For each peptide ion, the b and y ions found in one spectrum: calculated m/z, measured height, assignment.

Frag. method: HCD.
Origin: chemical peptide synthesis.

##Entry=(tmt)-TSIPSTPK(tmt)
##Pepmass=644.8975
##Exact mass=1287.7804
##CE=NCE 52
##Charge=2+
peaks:
331.218  65 "b1"
376.276  26 "y1"
418.250  100 "b2"
473.328  62 "y2"
531.334  19 "b3"
574.376  3 "y3"
628.387  1 "b4"
661.408  3 "y4"
715.419  3 "b5"
758.461  7 "y5"

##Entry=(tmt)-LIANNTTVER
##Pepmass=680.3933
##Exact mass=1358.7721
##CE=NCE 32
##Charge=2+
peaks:
175.119  79 "y1"
304.162  5 "y2"
343.254  94 "b1"
403.230  5 "y3"
456.338  49 "b2"
504.278  8 "y4"
527.375  23 "b3"
605.325  8 "y5"
641.418  18 "b4"
719.368  9 "y6"
755.461  18 "b5"
833.411  19 "y7"
856.509  22 "b6"
904.448  74 "y8"
957.557  28 "b7"
1017.532  100 "y9"
1056.625  18 "b8"
1185.668  41 "b9"

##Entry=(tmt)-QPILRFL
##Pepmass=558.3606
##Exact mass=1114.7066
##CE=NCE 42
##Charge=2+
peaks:
132.102  6 "y1"
279.170  16 "y2"
358.229  100 "b1"
419.279  21 "b5^2"
435.271  7 "y3"
455.282  11 "b2"
548.355  8 "y4"
568.366  47 "b3"
661.440  5 "y5"
681.450  18 "b4"
758.492  63 "y6"

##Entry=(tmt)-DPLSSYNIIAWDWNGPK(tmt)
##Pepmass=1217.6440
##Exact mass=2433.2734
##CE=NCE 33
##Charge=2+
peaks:
345.197  100 "b1"
376.276  9 "y1"
442.250  7 "b2"
473.328  35 "y2"
530.350  56 "y3"
555.334  20 "b3"
642.366  15 "b4"
644.393  25 "y4"
729.398  14 "b5"
830.472  56 "y5"
892.461  11 "b6"
945.499  24 "y6"
1006.504  27 "b7"
1045.549  4 "y16^2"
1119.588  28 "b8"
1131.578  21 "y7"
1202.616  28 "y8"
1232.672  24 "b9"
1303.710  16 "b10"
1315.700  14 "y9"
1428.784  3 "y10"
1489.789  3 "b11"
1542.827  4 "y11"
1604.816  9 "b12"
1705.890  1 "y12"
1792.922  2 "y13"

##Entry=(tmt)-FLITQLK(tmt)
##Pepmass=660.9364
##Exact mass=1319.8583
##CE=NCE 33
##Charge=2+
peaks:
376.276  56 "y1"
377.239  77 "b1"
489.360  36 "y2"
490.323  87 "b2"
603.407  70 "b3"
617.418  30 "y3"
704.454  26 "b4"
718.466  100 "y4"
831.550  58 "y5"
944.634  50 "y6"

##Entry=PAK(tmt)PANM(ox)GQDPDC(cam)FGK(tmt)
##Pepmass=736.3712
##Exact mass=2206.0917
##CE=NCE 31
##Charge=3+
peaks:
169.097  3 "b2"
263.681  2 "b3^2"
347.726  2 "b5^2"
370.702  3 "y4^2"
376.276  9 "y1"
404.748  4 "b6^2"
433.297  35 "y2"
476.742  34 "y6^2"
478.265  7 "b7^2"
506.776  7 "b8^2"
526.355  54 "b3"
534.255  7 "y7^2"
570.805  13 "b9^2"
580.366  25 "y3"
628.319  48 "b10^2"
734.359  5 "b12^2"
740.396  26 "y4"
808.488  9 "b6"
814.374  3 "b13^2"
841.379  14 "y13^2"
855.423  12 "y5"
952.476  100 "y6"
955.523  3 "b7"
1020.008  2 "y14^2"
1067.503  23 "y7"
1140.603  5 "b9"
1195.562  3 "y8"
1252.583  7 "y9"
1255.630  14 "b10"

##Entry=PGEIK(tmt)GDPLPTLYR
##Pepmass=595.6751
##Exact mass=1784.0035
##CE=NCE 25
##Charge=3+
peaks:
155.081  3 "b2"
175.119  2 "y1"
284.124  6 "b3"
325.187  4 "y5^2"
377.737  10 "b5^2"
397.208  2 "b4"
406.247  2 "b6^2"
430.255  6 "y7^2"
463.761  100 "b7^2"
512.287  1 "b8^2"
568.829  12 "b9^2"
649.367  24 "y5"
694.909  7 "y10^2"
751.451  4 "y11^2"
754.466  3 "b5"
762.451  2 "y6"
815.972  3 "y12^2"
844.483  7 "y13^2"
859.504  60 "y7"
926.514  10 "b7"
974.531  1 "y8"
1031.552  5 "y9"

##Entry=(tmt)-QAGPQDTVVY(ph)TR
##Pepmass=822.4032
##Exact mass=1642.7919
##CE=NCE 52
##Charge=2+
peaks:
175.119  67 "y1"
276.167  16 "y2"
358.229  100 "b1"
429.266  43 "b2"
486.287  73 "b3"
519.196  9 "y3"
583.340  3 "b4"
618.265  7 "y4"
711.399  7 "b5"
717.333  5 "y5"
818.381  9 "y6"
826.426  19 "b6"
927.473  4 "b7"

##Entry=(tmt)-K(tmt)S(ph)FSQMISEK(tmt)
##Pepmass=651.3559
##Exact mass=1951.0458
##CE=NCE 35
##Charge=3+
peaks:
294.218  14 "b1^2"
376.276  51 "y1"
377.717  22 "b2^2"
451.251  7 "b3^2"
494.767  5 "b4^2"
505.318  28 "y2"
558.796  14 "b5^2"
587.428  4 "b1"
592.350  100 "y3"
680.859  9 "b7^2"
705.434  43 "y4"
836.475  28 "y5"
964.534  9 "y6"
1051.566  9 "y7"

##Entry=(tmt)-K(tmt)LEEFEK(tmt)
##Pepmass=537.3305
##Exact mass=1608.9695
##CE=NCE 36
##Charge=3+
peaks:
294.218  38 "b1^2"
326.697  1 "y3^2"
350.760  29 "b2^2"
376.276  60 "y1"
415.281  100 "b3^2"
479.802  88 "b4^2"
505.318  39 "y2"
512.282  10 "y6^2"
553.337  30 "b5^2"
587.428  12 "b1"
617.858  58 "b6^2"
652.387  60 "y3"
700.512  4 "b2"
781.429  49 "y4"
829.555  10 "b3"
910.472  31 "y5"
958.597  13 "b4"
1023.556  36 "y6"
1105.666  8 "b5"
1234.708  12 "b6"

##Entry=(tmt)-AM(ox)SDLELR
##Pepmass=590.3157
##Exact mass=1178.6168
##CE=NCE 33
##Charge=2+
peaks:
175.119  38 "y1"
288.203  100 "y2"
301.207  10 "b1"
448.243  2 "b2"
530.330  54 "y4"
645.357  6 "y5"
650.302  24 "b4"
732.389  3 "y6"
763.386  6 "b5"
879.424  2 "y7"
892.428  24 "b6"
1005.512  3 "b7"

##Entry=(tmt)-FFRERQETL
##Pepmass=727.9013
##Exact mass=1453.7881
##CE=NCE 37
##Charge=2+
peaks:
132.102  7 "y1"
233.150  27 "y2"
377.239  40 "b1"
466.251  7 "y7^2"
483.280  60 "b5^2"
524.307  27 "b2"
539.786  7 "y8^2"
547.309  27 "b6^2"
611.830  100 "b7^2"
646.352  53 "y5"
662.354  60 "b8^2"
680.408  20 "b3"
775.394  20 "y6"
809.451  33 "b4"
931.496  27 "y7"